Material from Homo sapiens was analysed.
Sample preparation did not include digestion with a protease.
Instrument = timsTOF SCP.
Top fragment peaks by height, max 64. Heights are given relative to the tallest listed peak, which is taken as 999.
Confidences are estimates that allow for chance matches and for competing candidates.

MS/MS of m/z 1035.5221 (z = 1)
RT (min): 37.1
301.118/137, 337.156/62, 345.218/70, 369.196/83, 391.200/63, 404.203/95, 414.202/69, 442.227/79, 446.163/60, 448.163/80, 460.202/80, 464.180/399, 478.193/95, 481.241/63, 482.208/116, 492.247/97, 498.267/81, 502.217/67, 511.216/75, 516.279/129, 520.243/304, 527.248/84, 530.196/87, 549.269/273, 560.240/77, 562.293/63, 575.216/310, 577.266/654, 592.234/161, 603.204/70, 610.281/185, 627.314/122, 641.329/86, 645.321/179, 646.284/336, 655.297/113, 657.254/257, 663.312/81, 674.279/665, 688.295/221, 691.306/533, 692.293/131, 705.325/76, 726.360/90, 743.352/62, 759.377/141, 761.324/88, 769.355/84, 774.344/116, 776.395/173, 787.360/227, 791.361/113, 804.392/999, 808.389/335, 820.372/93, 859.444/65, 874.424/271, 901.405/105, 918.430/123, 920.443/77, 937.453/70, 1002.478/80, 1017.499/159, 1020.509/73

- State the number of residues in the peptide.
  The peptide has 9 residues.

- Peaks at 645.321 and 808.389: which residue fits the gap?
  Measured gap 163.068 versus residue mass 163.063: a match to tyrosine (Y).

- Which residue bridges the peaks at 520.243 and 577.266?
  The observed gap, 57.023, agrees with the residue mass of glycine (G), 57.021.

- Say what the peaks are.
  345.218 y3 +INV
516.279 y5 +GN
645.321 y6 +E
808.389 y7 +Y
391.200 b3 +VQY
520.243 b4 +E
577.266 b5 +G
691.306 b6 +N
804.392 b7 +I
918.430 b8 +N
442.227 y4-NH3
627.314 y6-H2O
791.361 y7-NH3
560.240 b5-NH3
674.279 b6-NH3
787.360 b7-NH3
901.405 b8-NH3
492.247 a4
549.269 a5
663.312 a6
776.395 a7
1017.499 precursor-H2O
301.118 internal EGN
414.202 internal EGNI
464.180 internal YEGN
478.193 internal QYEG

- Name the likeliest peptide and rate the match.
  VQYEGNINV
Probability: 99%

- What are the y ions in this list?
  y3, y5, y6 and y7.